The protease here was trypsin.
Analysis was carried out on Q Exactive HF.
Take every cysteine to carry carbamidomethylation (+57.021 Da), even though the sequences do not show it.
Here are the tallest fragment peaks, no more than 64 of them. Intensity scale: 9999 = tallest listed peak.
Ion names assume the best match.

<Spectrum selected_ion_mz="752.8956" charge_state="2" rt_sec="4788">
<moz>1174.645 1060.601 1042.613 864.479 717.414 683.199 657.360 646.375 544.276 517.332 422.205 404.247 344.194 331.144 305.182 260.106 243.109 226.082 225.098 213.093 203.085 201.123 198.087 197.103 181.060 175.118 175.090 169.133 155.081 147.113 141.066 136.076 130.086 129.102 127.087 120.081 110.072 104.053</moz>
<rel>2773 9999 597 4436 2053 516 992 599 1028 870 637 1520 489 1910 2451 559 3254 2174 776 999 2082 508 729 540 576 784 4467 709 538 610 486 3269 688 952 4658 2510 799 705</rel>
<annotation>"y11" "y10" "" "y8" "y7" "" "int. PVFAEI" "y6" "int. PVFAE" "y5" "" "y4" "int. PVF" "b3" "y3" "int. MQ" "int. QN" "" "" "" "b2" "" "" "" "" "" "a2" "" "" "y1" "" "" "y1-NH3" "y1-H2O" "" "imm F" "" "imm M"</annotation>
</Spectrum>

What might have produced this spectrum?
AMQNPVFAEIVGTK 99%

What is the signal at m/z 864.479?
Peak at m/z 864.479, assigned y8: the last 8 residues (FAEIVGTK), charge 1+.